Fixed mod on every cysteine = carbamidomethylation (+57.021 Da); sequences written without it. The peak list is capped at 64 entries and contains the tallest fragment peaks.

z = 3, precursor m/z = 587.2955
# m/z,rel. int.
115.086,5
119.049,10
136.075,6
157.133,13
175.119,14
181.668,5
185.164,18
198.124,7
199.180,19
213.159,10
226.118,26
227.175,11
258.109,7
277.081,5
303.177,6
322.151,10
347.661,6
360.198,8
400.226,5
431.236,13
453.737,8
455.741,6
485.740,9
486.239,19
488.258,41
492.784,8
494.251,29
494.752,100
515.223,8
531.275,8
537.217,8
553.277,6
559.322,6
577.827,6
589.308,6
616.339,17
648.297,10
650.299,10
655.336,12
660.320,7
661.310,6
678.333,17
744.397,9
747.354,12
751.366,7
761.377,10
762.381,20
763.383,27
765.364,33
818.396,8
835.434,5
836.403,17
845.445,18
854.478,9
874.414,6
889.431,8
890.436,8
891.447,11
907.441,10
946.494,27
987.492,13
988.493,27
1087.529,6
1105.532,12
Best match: LVQGGEAPTAASW[+3.9949]GAANR, probable
Share of listed intensity explained: 32%
Backbone bonds with an ion: 10 of 17
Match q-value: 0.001
Source protein: Glutamine synthetase (glnA2, P9WN37)
Position in protein: 299-316
Species: Mycobacterium tuberculosis
Precursor neutral mass: 1758.865 Da
Ion assignments: 175.119 -> y1, 185.164 -> a2, 213.159 -> b2, 258.109 -> int(GEA), 360.198 -> y3, 431.236 -> y4, 488.258 -> y5, 553.277 -> y11^2+, 655.336 -> b7, 661.310 -> y6-NH3, 678.333 -> y6, 747.354 -> y7-H2O, 765.364 -> y7, 818.396 -> y8-H2O, 835.434 -> b9-H2O, 836.403 -> y8, 889.431 -> y9-H2O, 890.436 -> y9-H2O isotope, 907.441 -> y9, 1087.529 -> y11-H2O, 1105.532 -> y11

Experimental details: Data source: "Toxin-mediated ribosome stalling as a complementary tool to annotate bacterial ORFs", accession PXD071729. The sample was obtained from Mycobacterium tuberculosis H37Rv. Enzymatic digestion was performed using trypsin. The spectra were recorded on Orbitrap Eclipse.